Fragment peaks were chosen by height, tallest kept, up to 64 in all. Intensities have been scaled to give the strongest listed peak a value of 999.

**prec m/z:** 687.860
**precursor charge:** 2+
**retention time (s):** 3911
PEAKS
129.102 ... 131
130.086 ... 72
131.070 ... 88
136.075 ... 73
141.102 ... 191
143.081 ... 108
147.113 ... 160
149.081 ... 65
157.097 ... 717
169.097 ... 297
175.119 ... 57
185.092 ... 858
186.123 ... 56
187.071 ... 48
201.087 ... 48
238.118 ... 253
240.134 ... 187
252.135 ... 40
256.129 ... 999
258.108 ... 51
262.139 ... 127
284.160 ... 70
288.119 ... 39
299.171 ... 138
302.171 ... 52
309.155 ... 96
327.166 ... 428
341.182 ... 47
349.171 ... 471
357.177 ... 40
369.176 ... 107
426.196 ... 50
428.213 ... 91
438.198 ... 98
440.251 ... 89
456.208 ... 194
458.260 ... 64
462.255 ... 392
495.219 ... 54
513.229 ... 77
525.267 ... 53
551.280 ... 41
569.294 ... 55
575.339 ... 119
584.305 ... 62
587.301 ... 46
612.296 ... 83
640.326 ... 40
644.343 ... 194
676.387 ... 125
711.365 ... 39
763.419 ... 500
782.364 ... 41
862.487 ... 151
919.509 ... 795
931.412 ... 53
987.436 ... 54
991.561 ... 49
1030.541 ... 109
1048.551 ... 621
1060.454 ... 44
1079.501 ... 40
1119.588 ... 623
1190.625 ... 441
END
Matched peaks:
y1 147.113
y2 262.139
y3 349.171
y4 462.255
y5 575.339
y6 676.387
y7 763.419
y8 862.487
y9 919.509
y10 1048.551
y11 1119.588
y12 1190.625
y13²⁺ 644.343
b2 185.092
b3 256.129
b4 327.166
b5 456.208
b6 513.229
b7 612.296
y1-H2O 129.102
y1-NH3 130.086
y10-H2O 1030.541
y12-NH3²⁺ 587.301
b3-H2O 238.118
b4-H2O 309.155
b5-H2O 438.198
b6-H2O 495.219
b9-H2O 782.364
a2 157.097
a4 299.171
a5 428.213
a7 584.305
int(PA-CO) 141.102
int(AA) 143.081
int(PA) 169.097
int(EG) 187.071
int(AE) 201.087
int(PAA) 240.134
int(AEG) 258.108
int(STI-H2O) 284.160
int(STI) 302.171
int(AEGV) 357.177
int(PAAE) 369.176
int(PAAEG) 426.196
int(PAAEGV) 525.267
Interpretation: SPAAEGVSTIISDK
Certainty: almost certain, 99%
Close rivals: none close
Modifications: none | Species: Marchantia polymorpha | Order not shown by the fragments: none

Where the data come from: organism=Marchantia polymorpha. Proteins were subjected to digestion with trypsin. The instrument was Orbitrap Exploris 480, and the fragmentation method was HCD.